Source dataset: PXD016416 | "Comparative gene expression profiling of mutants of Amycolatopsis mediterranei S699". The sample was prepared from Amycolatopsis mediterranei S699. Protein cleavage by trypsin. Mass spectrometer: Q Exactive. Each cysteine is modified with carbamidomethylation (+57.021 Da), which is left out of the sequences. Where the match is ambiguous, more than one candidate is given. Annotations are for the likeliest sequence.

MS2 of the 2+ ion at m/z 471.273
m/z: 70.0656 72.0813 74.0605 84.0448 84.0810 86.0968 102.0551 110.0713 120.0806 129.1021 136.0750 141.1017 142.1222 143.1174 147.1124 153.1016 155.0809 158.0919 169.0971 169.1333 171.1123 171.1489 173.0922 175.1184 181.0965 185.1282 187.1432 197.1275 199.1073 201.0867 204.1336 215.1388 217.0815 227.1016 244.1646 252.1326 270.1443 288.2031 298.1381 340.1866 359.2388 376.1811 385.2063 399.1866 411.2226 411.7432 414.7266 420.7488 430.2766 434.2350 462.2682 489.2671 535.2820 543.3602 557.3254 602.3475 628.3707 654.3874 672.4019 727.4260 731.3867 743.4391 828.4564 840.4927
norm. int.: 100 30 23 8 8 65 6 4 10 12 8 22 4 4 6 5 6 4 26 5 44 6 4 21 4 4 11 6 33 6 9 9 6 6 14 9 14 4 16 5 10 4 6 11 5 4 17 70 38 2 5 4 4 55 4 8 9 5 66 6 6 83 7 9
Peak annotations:
175.1184 y1
288.2031 y2
359.2388 y3
430.2766 y4
543.3602 y5
672.4019 y6
743.4391 y7
840.4927 y8
420.7488 y8++
199.1073 b2
270.1443 b3
399.1866 b4
158.0919 y1-NH3
654.3874 y6-H2O
411.7432 y8-H2O++
181.0965 b2-H2O
252.1326 b3-H2O
74.0605 a1
171.1123 a2
462.2682 parent-H2O++
141.1017 internal PA-CO
169.0971 internal PA
173.0922 internal AE-CO
185.1282 internal LA
201.0867 internal AE
298.1381 internal PAE
385.2063 internal AELA
411.2226 internal PAEL
70.0656 immonium P
84.0448 immonium E-H2O
86.0968 immonium L/I
102.0551 immonium E
Assignment: TPAELAALR [99%]
PTMs: none | Chemical formula: C41H72N12O13 | Theoretical neutral mass: 940.5342 Da | Share of listed intensity explained: 76% | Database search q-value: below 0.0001 | Source protein: [acyl-carrier-protein] S-malonyltransferase (RAM_10685, A0A9R0NU48) | Protein positions: 278-286 | Protein's organism: Amycolatopsis mediterranei